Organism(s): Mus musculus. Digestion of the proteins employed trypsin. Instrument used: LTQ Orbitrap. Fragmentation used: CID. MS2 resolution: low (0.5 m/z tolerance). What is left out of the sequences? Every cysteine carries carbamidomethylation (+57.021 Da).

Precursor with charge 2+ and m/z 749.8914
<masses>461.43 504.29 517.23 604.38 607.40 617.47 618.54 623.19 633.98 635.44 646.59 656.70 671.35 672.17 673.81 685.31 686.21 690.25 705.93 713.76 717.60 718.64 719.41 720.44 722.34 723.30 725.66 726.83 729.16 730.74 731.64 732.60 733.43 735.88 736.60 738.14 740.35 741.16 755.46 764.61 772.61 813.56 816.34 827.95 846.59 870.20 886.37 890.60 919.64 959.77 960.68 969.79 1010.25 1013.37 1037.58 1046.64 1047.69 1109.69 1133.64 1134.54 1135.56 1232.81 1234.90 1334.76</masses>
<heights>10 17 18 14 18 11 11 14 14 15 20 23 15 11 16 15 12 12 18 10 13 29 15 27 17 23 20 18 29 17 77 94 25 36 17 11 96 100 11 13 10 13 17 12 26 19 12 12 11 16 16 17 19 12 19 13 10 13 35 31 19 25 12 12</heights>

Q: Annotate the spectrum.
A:
b6-H2O: 635.44
y6: 646.59
y7: 717.60
precursor-H2O++: 741.16
y8: 846.59
y9: 959.77
y10: 1046.64
y10 isotope: 1047.69
y11: 1133.64
y11 isotope: 1134.54
y12: 1232.81
b13-H2O: 1334.76

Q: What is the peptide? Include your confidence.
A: EHVSSLEAELGTVK (99%)

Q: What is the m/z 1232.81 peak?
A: The peak at m/z 1232.81 belongs to y12, i.e. the last 12 residues (VSSLEAELGTVK), charge 1+.